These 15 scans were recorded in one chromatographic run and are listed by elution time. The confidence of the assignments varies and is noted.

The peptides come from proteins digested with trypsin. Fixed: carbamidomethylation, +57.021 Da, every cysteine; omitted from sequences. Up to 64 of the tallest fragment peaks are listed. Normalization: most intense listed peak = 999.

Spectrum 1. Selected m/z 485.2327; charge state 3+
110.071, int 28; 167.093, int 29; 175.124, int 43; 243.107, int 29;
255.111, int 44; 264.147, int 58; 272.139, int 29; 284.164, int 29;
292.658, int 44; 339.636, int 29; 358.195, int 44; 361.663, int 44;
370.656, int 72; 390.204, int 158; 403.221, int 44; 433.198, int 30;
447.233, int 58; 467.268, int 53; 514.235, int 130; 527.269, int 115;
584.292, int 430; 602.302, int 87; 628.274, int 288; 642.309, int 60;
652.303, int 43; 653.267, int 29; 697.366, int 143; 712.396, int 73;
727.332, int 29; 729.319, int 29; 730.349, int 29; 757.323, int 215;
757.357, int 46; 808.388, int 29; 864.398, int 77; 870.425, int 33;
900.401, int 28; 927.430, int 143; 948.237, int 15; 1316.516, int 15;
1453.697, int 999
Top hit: DRNQNELGHSQR (confidence 0.99)
Precursor error: -3.8 ppm
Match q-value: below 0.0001
Measured neutral mass: 1452.676 Da
Order not fixed by the main ion series: D1-R2, N3-Q4, S10-R12
Ions assigned:
ion	m/z
H immonium	110.071
internal-NQ	243.107
b2-NH3	255.111
b2	272.139
b6-NH3^2	370.656
y3	390.204
b4	514.235
y4	527.269
y5	584.292
b5	628.274
y6	697.366
b6	757.323
b8	927.430
prec	1453.697

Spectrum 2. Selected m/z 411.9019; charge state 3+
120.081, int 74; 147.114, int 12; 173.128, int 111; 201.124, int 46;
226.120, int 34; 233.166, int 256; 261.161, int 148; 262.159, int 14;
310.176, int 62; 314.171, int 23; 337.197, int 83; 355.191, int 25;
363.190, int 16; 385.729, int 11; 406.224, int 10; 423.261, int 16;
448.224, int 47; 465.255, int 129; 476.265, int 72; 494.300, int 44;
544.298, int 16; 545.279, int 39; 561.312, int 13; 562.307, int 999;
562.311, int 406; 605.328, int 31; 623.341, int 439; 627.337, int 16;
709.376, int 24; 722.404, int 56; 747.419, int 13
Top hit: HHVLGTIITDK (confidence 0.90)
Precursor error: -3.1 ppm
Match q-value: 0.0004
Measured neutral mass: 1232.684 Da
Order not fixed by the main ion series: H1-L4, T6-I7, T9-D10
Ions assigned:
ion	m/z
y1	147.114
b6-H2O^2	314.171
y6-NH3^2	337.197
y3	363.190
prec-NH3^3	406.224
y4	476.265
b5	544.298
b6-H2O	627.337
y7	747.419

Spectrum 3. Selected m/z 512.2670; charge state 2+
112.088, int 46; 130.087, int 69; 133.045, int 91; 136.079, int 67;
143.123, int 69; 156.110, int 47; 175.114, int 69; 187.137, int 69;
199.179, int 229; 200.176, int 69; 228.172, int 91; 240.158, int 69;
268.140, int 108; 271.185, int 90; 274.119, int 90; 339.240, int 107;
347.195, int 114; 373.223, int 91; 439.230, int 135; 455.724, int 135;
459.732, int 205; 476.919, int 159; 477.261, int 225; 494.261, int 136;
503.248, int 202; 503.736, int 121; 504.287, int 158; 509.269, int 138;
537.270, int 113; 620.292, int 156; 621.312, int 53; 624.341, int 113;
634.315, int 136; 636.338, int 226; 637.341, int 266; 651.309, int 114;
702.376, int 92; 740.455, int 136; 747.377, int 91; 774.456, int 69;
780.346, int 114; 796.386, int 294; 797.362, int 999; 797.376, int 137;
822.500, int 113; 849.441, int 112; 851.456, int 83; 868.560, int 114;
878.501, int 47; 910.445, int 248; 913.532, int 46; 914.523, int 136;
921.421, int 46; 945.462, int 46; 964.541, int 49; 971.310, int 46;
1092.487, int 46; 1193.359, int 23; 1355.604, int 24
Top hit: LICTYPTR (confidence 0.75); or IICQGFTGK (confidence 0.05)
Measured neutral mass: 1022.519 Da
Ions assigned for the leading candidate:
ion	m/z
R-NH3 immonium	112.088
C(cam) immonium	133.045
a2	199.179
y3	373.223
y7^2	455.724
y5-NH3	620.292
y5	637.341
b5	651.309
y6-NH3	780.346
y6	797.362
y7	910.445

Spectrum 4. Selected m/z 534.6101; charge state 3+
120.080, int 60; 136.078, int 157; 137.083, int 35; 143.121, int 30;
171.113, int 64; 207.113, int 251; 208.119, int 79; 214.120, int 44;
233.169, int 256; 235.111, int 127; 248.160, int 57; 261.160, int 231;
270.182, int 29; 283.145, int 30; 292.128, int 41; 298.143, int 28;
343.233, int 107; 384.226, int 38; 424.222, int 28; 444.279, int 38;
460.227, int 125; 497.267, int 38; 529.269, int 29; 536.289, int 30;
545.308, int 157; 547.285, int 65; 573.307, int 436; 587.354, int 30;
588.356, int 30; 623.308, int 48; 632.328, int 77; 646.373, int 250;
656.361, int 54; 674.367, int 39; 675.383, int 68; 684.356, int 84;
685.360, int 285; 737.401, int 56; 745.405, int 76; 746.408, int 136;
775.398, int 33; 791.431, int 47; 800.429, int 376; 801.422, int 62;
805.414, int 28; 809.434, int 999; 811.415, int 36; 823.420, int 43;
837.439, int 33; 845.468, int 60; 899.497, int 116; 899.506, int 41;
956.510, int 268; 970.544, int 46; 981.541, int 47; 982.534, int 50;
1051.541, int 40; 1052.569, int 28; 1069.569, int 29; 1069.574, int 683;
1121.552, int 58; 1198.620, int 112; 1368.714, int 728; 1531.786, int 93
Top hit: AYGIESHVLSPAETK (confidence 0.90)
Precursor error: -0.8 ppm
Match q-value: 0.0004
Measured neutral mass: 1600.808 Da
Order not fixed by the main ion series: A1-Y2, I4-S6, H7-V8, P11-E13, T14-K15
Ions assigned:
ion	m/z
Y immonium	136.078
Y immonium iso1	137.083
a2	207.113
b2	235.111
y2	248.160
b3	292.128
b10^2	529.269
y6	632.328
y13^2	684.356
y7	745.405
y9	981.541
y10-NH3	1051.541

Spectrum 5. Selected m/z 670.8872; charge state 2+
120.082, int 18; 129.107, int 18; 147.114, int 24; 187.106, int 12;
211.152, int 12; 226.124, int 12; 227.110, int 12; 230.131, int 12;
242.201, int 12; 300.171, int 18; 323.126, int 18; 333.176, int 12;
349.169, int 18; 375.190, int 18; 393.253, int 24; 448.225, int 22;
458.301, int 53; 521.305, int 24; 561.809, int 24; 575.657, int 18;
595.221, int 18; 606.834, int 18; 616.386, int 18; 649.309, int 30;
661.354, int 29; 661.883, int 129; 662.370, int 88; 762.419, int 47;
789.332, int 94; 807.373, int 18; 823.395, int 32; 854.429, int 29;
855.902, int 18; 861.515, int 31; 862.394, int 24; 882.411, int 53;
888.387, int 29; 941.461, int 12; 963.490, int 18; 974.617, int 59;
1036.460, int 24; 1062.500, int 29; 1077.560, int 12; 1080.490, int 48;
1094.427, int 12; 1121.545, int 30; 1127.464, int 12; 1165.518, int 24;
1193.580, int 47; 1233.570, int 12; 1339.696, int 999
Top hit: QTHLVLQQFVK (confidence 0.98)
Precursor error: -1.0 ppm
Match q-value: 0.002
Measured neutral mass: 1339.760 Da
Order not fixed by the main ion series: Q1-H3, V5-Q7, F9-V10
Ions assigned:
ion	m/z
F immonium	120.082
y1	147.114
b3-H2O	349.169
y3	393.253
y4	521.305
prec-H2O^2	661.883
prec-NH3^2	662.370
y7	861.515
y8	974.617

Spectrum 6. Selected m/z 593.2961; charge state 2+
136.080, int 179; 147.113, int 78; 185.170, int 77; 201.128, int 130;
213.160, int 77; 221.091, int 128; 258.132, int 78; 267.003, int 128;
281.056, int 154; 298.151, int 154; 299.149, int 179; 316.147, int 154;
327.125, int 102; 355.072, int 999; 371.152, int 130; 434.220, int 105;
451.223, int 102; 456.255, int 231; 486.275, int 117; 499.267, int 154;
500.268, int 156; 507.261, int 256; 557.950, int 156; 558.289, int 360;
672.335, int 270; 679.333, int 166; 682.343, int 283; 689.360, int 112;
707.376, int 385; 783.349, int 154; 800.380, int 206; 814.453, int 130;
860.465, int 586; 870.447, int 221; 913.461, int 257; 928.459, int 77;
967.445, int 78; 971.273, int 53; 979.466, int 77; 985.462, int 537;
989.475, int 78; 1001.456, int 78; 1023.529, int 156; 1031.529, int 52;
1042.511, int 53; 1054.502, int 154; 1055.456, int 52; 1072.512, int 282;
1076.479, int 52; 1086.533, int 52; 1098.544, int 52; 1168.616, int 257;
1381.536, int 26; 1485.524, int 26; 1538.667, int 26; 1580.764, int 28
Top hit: LSDYSLSLCK (confidence 0.99)
Precursor error: +2.5 ppm
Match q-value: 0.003
Measured neutral mass: 1184.578 Da
Order not fixed by the main ion series: S5-L6, S7-C9
Ions assigned:
ion	m/z
y1	147.113
b3	316.147
internal-YSLS	451.223
y4	507.261
b6	679.333
y6-H2O	689.360
y6	707.376
y7	870.447
y8-H2O	967.445
y8	985.462
y9-H2O	1054.502
y9-NH3	1055.456
y9	1072.512

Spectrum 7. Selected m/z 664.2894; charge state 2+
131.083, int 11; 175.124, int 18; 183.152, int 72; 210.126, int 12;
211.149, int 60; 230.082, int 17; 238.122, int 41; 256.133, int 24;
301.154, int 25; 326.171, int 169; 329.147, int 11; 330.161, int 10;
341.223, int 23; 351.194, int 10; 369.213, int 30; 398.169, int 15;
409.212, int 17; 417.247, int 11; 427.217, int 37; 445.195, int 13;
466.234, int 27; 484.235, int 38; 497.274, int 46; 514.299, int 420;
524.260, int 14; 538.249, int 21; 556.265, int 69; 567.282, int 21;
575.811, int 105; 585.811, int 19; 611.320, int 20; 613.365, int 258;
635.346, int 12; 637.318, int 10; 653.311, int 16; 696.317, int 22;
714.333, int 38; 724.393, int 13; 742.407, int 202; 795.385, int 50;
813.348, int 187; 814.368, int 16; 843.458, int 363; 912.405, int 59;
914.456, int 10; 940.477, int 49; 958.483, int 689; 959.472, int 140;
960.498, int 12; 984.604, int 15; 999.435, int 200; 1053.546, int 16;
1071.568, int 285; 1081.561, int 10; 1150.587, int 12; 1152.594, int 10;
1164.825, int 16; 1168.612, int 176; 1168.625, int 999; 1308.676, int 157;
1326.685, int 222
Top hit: GGDVSVCEWYR (confidence 0.90)
Precursor error: -1.5 ppm
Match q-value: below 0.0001
Measured neutral mass: 1326.564 Da
Order not fixed by the main ion series: G1-V4, W9-R11
Ions assigned:
ion	m/z
a4	301.154
b4	329.147
b5-H2O	398.169
y3	524.260
y4	653.311
y5	813.348
y6	912.405
y7	999.435

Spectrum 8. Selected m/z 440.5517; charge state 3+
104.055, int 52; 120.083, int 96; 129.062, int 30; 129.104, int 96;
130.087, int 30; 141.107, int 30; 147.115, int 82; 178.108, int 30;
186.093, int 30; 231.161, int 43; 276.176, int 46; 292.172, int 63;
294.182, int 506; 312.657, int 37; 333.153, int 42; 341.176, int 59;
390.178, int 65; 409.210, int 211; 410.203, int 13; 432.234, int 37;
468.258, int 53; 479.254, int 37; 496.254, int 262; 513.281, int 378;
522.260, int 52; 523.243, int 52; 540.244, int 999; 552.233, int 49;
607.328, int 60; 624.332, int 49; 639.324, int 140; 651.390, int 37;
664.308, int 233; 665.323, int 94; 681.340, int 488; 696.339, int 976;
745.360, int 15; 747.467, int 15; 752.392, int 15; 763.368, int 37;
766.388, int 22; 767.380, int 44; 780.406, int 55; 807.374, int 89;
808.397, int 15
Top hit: KYGFQGVMDFK (confidence 0.99)
Precursor error: -3.6 ppm
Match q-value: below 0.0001
Measured neutral mass: 1318.633 Da
Order not fixed by the main ion series: K1-F4
Ions assigned:
ion	m/z
M immonium	104.055
F immonium	120.083
y1-H2O	129.104
y1-NH3	130.087
y1	147.115
y2	294.182
b5^2	312.657
b6^2	341.176
internal-GFQG	390.178
y3	409.210
b4	496.254
y4	540.244
y5	639.324
b6-NH3	664.308
b6	681.340
y6	696.339
b7-NH3	763.368
b7	780.406
y7-NH3	807.374

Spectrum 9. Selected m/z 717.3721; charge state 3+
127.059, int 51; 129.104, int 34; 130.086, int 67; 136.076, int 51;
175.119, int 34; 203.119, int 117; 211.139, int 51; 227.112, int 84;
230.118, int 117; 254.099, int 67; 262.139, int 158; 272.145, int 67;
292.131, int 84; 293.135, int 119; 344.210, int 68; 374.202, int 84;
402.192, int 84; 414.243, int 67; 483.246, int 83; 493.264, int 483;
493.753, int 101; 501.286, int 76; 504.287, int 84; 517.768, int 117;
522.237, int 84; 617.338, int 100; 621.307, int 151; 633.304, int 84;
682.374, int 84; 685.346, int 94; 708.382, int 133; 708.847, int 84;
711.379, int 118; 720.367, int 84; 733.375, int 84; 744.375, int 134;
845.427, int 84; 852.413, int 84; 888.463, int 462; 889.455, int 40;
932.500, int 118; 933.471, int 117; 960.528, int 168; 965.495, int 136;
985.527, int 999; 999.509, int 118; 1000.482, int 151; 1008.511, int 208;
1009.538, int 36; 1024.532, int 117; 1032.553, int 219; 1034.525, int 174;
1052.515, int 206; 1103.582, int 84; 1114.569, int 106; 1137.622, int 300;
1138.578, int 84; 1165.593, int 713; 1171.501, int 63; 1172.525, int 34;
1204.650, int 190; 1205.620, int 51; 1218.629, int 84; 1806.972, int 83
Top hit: SRPYLFSNSLPPAVVGCASK (confidence 0.90)
Precursor error: -2.1 ppm
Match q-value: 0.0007
Measured neutral mass: 2149.094 Da
Order not fixed by the main ion series: S1-L5, F6-N8, P12-A13, G16-K20
Ions assigned:
ion	m/z
y1-H2O	129.104
y1-NH3	130.086
Y immonium	136.076
b2-NH3	227.112
b6-NH3^2	374.202
b8^2	483.246
y10^2	493.264
y5	522.237
b5	617.338
y6	621.307
y14-NH3^2	685.346
prec-H2O^3	711.379
y7	720.367
y9	888.463
b8	965.495
y10	985.527
b9-H2O	1034.525
b9	1052.515
b10	1165.593

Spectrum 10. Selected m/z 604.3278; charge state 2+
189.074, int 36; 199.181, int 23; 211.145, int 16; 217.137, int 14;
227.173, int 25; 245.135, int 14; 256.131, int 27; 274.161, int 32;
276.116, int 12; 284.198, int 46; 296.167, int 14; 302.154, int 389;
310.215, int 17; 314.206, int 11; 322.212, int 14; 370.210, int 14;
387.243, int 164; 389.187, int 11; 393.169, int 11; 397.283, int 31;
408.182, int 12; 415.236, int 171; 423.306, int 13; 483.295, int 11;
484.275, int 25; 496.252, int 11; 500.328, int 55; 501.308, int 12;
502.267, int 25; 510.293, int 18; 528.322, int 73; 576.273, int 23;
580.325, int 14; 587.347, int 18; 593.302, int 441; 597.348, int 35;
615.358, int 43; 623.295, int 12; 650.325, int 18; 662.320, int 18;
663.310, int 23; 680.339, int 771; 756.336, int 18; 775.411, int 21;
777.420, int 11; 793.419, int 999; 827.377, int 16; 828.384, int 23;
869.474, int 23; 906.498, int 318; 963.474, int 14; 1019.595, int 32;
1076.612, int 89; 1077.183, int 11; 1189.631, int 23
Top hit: MGLILSPASYR (confidence 0.99)
Precursor error: -1.7 ppm
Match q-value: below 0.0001
Measured neutral mass: 1206.641 Da
Order not fixed by the main ion series: A8-R11
Ions assigned:
ion	m/z
internal-SPA	256.131
a3	274.161
internal-GLI	284.198
b3	302.154
internal-ILS	314.206
a4	387.243
internal-GLIL	397.283
y3-NH3	408.182
b4	415.236
y4	496.252
a5	500.328
y9^2	510.293
b5	528.322
y5-NH3	576.273
y5	593.302
b6-H2O	597.348
b6	615.358
y6-H2O	662.320
y6-NH3	663.310
y6	680.339
y7-H2O	775.411
y7	793.419
y8	906.498
y9	1019.595
y10	1076.612

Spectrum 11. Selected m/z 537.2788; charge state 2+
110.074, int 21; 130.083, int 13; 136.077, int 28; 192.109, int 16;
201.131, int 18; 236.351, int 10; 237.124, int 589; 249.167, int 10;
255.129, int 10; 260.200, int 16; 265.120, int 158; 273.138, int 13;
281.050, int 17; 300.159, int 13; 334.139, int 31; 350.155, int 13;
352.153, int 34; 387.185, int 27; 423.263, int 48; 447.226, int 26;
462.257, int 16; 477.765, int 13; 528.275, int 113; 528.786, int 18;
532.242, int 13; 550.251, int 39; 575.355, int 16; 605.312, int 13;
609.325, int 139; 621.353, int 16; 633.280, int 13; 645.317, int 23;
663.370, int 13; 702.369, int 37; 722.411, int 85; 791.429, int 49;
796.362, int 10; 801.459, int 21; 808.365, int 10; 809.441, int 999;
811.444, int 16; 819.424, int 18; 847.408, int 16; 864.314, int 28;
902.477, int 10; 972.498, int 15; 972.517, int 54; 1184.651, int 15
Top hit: TYSLADYLK (confidence 0.99)
Precursor error: -1.0 ppm
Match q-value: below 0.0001
Measured neutral mass: 1072.543 Da
Order not fixed by the main ion series: A5-D6, L8-K9
Ions assigned:
ion	m/z
Y immonium	136.077
a2	237.124
y2	260.200
b2	265.120
internal-LAD	300.159
b3-H2O	334.139
b3	352.153
y3	423.263
b4-H2O	447.226
prec-H2O^2	528.275
y5	609.325
b6-H2O	633.280
y6	722.411
y7-H2O	791.429
b7-H2O	796.362
y7	809.441
y8	972.498

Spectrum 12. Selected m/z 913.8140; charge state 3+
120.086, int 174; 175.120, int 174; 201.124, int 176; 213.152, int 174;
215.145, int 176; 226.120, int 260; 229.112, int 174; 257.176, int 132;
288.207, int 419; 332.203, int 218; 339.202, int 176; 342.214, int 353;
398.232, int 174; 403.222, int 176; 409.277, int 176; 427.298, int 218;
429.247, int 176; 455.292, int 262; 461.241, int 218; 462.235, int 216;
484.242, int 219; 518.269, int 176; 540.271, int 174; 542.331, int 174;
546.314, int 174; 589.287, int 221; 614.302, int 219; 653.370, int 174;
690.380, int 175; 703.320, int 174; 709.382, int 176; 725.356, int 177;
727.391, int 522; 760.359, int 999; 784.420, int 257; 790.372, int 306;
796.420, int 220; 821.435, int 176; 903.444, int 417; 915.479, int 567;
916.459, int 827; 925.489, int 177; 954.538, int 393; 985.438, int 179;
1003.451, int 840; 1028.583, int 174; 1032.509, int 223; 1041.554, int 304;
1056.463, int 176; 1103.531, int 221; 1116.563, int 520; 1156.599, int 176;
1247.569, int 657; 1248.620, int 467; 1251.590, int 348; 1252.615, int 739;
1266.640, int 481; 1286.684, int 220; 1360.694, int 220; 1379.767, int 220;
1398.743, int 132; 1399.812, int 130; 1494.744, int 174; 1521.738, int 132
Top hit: EVILSGGAINSPQLLMLSGVGNADDLR (confidence 0.90)
Precursor error: -2.6 ppm
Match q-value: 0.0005
Measured neutral mass: 2738.420 Da
Order not fixed by the main ion series: E1-L4, S5-A8, I9-N10, P12-L14, L15-M16, L17-S18, G19-V20, G21-N22, A23-D25
Ions assigned:
ion	m/z
y1	175.120
a2	201.124
y2	288.207
internal-PQL	339.202
b4	455.292
y5	589.287
b8-H2O	709.382
b8	727.391
y7	760.359
y9	916.459
b10	954.538
b11	1041.554
y11	1116.563
y13	1360.694
b14	1379.767

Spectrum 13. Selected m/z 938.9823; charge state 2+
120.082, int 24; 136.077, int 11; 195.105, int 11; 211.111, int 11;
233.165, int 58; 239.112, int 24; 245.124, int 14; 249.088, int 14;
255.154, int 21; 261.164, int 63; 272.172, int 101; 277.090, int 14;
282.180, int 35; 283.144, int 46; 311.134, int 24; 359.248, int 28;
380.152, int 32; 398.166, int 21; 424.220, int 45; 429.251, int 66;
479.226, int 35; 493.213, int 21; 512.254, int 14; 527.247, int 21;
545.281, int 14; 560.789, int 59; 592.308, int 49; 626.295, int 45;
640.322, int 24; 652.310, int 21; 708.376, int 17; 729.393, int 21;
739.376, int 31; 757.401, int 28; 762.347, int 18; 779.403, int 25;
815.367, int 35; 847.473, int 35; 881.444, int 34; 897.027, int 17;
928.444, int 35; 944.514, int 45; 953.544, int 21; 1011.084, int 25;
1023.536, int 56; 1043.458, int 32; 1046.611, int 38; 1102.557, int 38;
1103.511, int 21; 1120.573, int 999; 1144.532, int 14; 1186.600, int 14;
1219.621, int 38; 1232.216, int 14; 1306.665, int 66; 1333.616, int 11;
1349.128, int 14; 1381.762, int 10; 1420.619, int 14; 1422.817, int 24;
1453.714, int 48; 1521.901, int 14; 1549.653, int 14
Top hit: IFYFSVPPFAYADIAR (confidence 0.90)
Precursor error: -3.1 ppm
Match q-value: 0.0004
Measured neutral mass: 1875.950 Da
Order not fixed by the main ion series: I1-F2, S5-V6, P8-F9, Y11-R16
Ions assigned:
ion	m/z
F immonium	120.082
Y immonium	136.077
a2	233.165
b2	261.164
b3	424.220
internal-PFAY	479.226
y10^2	560.789
b5-H2O	640.322
y6	708.376
a6	729.393
b6-H2O	739.376
b6	757.401
y7	779.403
y9	1023.536
y10-H2O	1102.557
y10	1120.573
y12	1306.665
Apparently also in the isolation window: HTIQGDYIDTM(ox)EEIADLVGVRPNILPLVFTDPR (4+, m/z 939.23): b2 239.112, y2 272.172, b7 815.367, b8 928.444, y8 944.514, b13 1549.653

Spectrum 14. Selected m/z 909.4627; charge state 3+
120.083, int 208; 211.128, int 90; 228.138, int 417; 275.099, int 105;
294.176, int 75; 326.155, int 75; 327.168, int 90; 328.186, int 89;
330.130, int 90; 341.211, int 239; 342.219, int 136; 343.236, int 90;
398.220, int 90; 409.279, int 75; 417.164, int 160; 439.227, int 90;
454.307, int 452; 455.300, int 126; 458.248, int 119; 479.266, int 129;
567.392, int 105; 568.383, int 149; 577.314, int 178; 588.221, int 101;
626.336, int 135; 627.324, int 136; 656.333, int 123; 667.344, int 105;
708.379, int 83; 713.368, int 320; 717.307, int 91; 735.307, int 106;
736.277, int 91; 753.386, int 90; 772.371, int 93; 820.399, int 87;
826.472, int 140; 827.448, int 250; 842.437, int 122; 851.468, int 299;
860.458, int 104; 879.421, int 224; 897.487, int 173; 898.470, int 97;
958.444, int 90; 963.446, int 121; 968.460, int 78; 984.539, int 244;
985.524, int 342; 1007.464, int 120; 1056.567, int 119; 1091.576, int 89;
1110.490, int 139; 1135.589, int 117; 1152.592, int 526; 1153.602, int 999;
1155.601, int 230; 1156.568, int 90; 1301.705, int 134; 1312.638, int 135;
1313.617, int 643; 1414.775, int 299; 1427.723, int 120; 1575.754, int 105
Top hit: INILINCAAGNFLCPASALSFNAFK (confidence 0.90)
Precursor error: -2.1 ppm
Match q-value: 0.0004
Measured neutral mass: 2725.366 Da
Order not fixed by the main ion series: I1-N2, N6-F12, P15-A16, A18-L19, N22-A23, F24-K25
Ions assigned:
ion	m/z
F immonium	120.083
b2	228.138
y2	294.176
internal-PASA	327.168
b4	454.307
y4	479.266
b5	567.392
y5	626.336
y6	713.368
y8	897.487
y9	984.539
y11-NH3	1135.589
y11	1152.592
b12	1301.705
y12	1312.638
b13	1414.775

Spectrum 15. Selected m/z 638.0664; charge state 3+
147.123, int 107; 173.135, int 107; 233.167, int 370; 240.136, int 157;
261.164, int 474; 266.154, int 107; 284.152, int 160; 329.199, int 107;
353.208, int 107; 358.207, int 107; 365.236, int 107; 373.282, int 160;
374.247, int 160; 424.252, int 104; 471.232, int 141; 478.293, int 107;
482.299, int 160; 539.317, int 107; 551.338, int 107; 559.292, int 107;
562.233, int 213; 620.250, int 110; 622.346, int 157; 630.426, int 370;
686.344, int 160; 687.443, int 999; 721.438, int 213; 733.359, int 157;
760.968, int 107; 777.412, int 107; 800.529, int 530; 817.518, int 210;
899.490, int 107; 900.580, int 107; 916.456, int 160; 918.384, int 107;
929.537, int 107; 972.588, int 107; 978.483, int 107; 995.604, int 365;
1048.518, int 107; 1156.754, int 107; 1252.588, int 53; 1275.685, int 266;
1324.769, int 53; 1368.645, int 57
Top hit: FLLPVSVVGTVIGGTVLLK (confidence 0.90)
Precursor error: -1.8 ppm
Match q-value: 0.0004
Measured neutral mass: 1911.177 Da
Order not fixed by the main ion series: F1-L2, P4-V7, V8-V11, G14-V16, L17-K19
Ions assigned:
ion	m/z
a2	233.167
b2	261.164
y3	373.282
b3	374.247
internal-PVSVV	482.299
y6	630.426
y7	687.443
y16-H2O^2	760.968
y8	800.529
y17-H2O^2	817.518
b10-H2O	995.604
y12	1156.754